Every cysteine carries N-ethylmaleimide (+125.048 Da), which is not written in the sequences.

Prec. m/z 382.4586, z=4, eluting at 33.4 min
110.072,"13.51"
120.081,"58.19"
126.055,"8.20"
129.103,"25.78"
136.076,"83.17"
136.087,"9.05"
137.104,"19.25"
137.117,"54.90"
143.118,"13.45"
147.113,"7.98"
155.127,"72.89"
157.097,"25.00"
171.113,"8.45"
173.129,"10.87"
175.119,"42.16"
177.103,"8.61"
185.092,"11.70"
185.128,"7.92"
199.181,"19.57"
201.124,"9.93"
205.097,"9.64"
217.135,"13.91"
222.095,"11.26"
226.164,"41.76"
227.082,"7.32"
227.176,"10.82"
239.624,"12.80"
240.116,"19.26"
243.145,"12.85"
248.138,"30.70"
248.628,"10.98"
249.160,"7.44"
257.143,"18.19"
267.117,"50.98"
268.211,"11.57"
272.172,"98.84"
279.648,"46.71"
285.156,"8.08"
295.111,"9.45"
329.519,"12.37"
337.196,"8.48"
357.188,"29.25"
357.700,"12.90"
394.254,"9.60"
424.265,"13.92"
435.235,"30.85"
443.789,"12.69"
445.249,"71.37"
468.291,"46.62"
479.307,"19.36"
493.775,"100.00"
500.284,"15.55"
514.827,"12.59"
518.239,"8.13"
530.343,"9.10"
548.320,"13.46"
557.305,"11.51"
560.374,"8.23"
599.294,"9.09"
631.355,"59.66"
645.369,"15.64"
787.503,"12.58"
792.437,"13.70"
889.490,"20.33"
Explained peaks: 493.775 is y8++, 445.249 is y7++, 120.081 is imm(F), 175.119 is y1+, 357.188 is b3+, 889.490 is y7+, 645.369 is y5+, 792.437 is y6+, 243.145 is b2+, 329.519 is y8+++, 530.343 is y4+
Candidate peptides:
#1 NKNPSPPFDQVKR (confidence 99%)
Modified residues: none
Precursor error: +3.4 ppm
Cleavages seen: 8 of 12
Protein: Importin subunit alpha (Pen, P52295)
Organism: Drosophila melanogaster
Order not shown by the fragments: N1-K2, P4-S5, Q10-K12

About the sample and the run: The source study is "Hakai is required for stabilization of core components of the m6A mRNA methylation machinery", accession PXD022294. The sample was taken from Drosophila melanogaster. Sample details: strain: S2R+; material: cells; silac mix: Hakai knockdown (heavy) vs lacZ control knockdown (light), forward. Proteins were cut into peptides with trypsin. Fragmentation by HCD; spectra measured on Q Exactive Plus.